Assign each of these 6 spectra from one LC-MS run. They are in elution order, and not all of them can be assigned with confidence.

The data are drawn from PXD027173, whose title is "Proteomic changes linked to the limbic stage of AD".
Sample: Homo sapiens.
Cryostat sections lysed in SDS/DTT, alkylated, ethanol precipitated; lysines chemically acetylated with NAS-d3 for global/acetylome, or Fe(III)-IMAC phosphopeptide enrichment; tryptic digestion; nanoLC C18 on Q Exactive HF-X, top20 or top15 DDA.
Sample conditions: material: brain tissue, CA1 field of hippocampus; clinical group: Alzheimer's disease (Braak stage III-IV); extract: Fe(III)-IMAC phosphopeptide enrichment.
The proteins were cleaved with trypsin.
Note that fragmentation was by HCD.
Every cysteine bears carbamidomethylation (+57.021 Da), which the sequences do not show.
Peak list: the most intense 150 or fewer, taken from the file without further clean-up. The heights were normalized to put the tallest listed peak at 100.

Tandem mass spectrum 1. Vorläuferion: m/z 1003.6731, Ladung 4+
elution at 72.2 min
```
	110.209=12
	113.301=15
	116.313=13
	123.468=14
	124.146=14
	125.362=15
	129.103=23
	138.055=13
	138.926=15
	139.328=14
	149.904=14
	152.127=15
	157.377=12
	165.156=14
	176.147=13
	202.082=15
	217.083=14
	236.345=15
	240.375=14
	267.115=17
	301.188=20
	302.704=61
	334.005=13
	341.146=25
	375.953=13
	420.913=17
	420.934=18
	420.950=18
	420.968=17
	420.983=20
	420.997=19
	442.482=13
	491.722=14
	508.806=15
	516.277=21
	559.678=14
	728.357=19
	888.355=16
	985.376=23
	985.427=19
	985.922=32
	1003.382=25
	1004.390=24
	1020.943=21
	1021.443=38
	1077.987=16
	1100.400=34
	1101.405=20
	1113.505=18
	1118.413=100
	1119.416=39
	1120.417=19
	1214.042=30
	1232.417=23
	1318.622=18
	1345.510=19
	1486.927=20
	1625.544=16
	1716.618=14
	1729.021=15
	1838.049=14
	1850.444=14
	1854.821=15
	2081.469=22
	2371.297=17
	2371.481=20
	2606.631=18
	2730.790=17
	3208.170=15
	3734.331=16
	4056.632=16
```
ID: EDEKGDDVDDPENQNSALADTDASGGLTKES(+79.97)PDTNGPK (prob. 50%)
Ion assignments: [(1118.413, "b10"), (1119.416, "b10 13C"), (1021.443, "y20++ 13C"), (1100.400, "b10-H2O"), (985.922, "y19++ 13C"), (341.146, "internal PEN"), (129.103, "y1-H2O"), (985.376, "b9-H2O"), (516.277, "y5"), (1020.943, "y20++"), (1101.405, "b10-H2O 13C"), (301.188, "y3"), (1120.417, "b10 13C2"), (985.427, "y19++"), (728.357, "y7"), (888.355, "b8"), (202.082, "internal SGG"), (1854.821, "y18"), (217.083, "a2")]

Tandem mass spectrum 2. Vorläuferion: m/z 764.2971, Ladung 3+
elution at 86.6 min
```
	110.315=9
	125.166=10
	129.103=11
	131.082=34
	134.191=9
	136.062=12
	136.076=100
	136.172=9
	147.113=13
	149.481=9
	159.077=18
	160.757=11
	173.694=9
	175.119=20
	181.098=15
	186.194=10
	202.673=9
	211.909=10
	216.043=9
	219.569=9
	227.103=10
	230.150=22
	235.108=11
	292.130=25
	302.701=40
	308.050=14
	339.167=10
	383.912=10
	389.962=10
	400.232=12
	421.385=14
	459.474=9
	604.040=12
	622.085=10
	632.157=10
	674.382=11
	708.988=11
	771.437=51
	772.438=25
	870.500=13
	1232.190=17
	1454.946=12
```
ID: SAYQEYDS(+79.97)DS(+79.97)DVPEELKR (prob. 35%); alternatively SAYQEY(+79.97)DS(+79.97)DSDVPEELKR (prob. 15%); alternatively SAY(+79.97)QEYDS(+79.97)DSDVPEELKR (prob. 10%); alternatively SAYQEY(+79.97)DSDS(+79.97)DVPEELKR (prob. 10%)
The doubt is over which residue is modified.
Ion assignments for the first candidate: [(136.076, "imm Y"), (771.437, "y6"), (131.082, "a2"), (772.438, "y6 13C"), (175.119, "y1"), (159.077, "b2"), (870.500, "y7"), (674.382, "y5")]

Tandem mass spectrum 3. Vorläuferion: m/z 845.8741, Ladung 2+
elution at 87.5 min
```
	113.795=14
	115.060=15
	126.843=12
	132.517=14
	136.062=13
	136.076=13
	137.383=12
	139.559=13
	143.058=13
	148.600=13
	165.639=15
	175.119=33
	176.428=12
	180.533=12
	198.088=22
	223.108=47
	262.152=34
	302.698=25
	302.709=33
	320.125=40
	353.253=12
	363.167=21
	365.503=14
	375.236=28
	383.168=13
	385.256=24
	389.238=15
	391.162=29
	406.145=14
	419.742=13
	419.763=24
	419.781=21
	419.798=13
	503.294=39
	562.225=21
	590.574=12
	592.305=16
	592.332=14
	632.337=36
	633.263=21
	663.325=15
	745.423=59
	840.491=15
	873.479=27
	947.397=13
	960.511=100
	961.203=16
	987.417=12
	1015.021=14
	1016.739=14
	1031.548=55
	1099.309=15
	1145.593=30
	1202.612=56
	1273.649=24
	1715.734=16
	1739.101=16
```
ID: S(+79.97)YSAGNASQLEQLSR (prob. 60%); alternatively SYS(+79.97)AGNASQLEQLSR (prob. 35%)
The doubt is over which residue is modified.
Ion assignments for the first candidate: [(960.511, "y8"), (745.423, "y6"), (1202.612, "y11"), (1031.548, "y9"), (320.125, "b3-H3PO4"), (503.294, "y4"), (632.337, "y5"), (262.152, "y2"), (175.119, "y1"), (1145.593, "y10"), (391.162, "b4-H3PO4"), (375.236, "y3"), (873.479, "y7"), (1273.649, "y12"), (562.225, "b6-H3PO4"), (633.263, "b7-H3PO4"), (136.076, "imm Y")]

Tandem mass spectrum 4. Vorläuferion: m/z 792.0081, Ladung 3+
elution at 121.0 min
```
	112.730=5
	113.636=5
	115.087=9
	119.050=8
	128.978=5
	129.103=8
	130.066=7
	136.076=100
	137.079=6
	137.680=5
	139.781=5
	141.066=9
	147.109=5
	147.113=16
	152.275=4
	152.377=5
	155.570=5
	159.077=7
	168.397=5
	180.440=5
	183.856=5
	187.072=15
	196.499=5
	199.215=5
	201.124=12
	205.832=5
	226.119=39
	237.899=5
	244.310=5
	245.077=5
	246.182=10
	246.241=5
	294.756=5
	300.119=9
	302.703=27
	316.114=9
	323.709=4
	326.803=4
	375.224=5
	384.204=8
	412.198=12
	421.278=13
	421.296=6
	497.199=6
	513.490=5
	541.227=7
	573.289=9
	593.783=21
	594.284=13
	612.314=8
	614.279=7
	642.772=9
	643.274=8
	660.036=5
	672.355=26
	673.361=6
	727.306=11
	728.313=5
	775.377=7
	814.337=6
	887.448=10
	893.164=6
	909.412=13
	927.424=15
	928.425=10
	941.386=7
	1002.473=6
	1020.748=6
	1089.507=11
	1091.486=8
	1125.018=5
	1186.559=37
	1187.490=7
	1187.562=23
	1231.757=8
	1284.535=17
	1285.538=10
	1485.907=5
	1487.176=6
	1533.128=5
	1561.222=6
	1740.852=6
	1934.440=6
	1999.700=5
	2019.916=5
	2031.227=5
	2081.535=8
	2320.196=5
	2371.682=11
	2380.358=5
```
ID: ADEPQWSLYPSDSQVS(+79.97)EEVK (prob. 98%)
Precursor mass error: -1.1 ppm | Intensity explained: 63%
Ion assignments: [(136.076, "imm Y"), (226.119, "internal PQ"), (1186.559, "y11-H3PO4"), (672.355, "y6-H3PO4"), (1187.562, "y11-H3PO4 13C"), (593.783, "y11-H3PO4++"), (1284.535, "y11"), (147.113, "y1"), (927.424, "b8"), (187.072, "b2"), (909.412, "b8-H2O"), (594.284, "y11-H3PO4++ 13C"), (412.198, "internal PQW"), (201.124, "internal SL"), (727.306, "b6"), (1089.507, "y10-H3PO4"), (887.448, "y8-H3PO4"), (246.182, "y2"), (1285.538, "y11 13C"), (928.425, "b8 13C"), (642.772, "y11++"), (573.289, "y5-H3PO4"), (316.114, "b3"), (300.119, "internal PSD"), (643.274, "y11++ 13C"), (129.103, "y1-H2O"), (612.314, "internal PQWSL"), (1187.490, "y10"), (775.377, "y14-H3PO4++"), (541.227, "b5"), (614.279, "internal PSDSQV"), (159.077, "a2"), (1002.473, "y9-H3PO4"), (673.361, "y6-H3PO4 13C"), (137.079, "imm Y 13C"), (814.337, "b7"), (728.313, "b6 13C"), (245.077, "internal DE"), (375.224, "y3")]

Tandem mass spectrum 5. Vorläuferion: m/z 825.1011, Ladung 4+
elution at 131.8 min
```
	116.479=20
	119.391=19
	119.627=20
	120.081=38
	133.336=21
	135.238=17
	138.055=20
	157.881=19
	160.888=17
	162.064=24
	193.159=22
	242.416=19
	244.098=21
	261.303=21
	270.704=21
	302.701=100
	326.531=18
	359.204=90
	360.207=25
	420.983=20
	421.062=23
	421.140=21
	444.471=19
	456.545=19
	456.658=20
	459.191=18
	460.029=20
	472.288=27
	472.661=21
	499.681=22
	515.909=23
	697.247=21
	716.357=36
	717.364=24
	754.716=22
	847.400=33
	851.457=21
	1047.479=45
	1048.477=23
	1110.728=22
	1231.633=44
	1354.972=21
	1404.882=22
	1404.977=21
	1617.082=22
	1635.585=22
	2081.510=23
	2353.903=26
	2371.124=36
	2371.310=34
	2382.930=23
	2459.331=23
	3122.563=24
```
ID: RTDS(+79.97)THSSNESEYIFSSEIAEMEDIPSR (prob. 10%); alternatively RTDSTHS(+79.97)SNESEYIFSSEIAEMEDIPSR (prob. 10%); alternatively RTDSTHSSNES(+79.97)EYIFSSEIAEMEDIPSR (prob. 10%); alternatively RTDSTHSS(+79.97)NESEYIFSSEIAEMEDIPSR (prob. 10%)
The doubt is over which residue is modified.
Ion assignments for the first candidate: [(359.204, "y3"), (1047.479, "y9"), (120.081, "imm F"), (716.357, "y6"), (847.400, "y7"), (472.288, "y4"), (360.207, "y3 13C"), (717.364, "y6 13C"), (1048.477, "y9 13C")]

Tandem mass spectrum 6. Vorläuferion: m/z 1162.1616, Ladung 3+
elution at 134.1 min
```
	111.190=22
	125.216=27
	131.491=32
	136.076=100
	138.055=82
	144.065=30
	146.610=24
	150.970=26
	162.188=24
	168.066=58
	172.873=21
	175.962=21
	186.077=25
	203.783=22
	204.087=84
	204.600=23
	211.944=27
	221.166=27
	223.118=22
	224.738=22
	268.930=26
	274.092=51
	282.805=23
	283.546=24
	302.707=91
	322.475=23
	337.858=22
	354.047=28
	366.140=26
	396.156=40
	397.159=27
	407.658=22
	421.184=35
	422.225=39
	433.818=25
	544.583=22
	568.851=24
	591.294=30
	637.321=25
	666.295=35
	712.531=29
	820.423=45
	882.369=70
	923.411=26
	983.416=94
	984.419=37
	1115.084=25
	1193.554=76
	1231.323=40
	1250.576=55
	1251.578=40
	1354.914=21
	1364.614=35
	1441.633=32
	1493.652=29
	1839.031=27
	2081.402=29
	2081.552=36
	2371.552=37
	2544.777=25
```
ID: YSYPPLVDDDFQT(+79.97)PLCENGPITSEDETSSK (prob. 85%); alternatively YS(+79.97)YPPLVDDDFQTPLCENGPITSEDETSSK (prob. 5%)
The doubt is over which residue is modified.
Precursor mass error: +1.2 ppm | Intensity explained: 34%
Ion assignments for the first candidate: [(136.076, "imm Y"), (983.416, "y9"), (1193.554, "y11"), (882.369, "y8"), (1250.576, "y12"), (820.423, "b7"), (396.156, "b3-H2O"), (1251.578, "y12 13C"), (422.225, "y4"), (984.419, "y9 13C"), (1364.614, "y13"), (666.295, "y6"), (1493.652, "y14"), (923.411, "y17-H2O++"), (637.321, "internal PPLVDD")]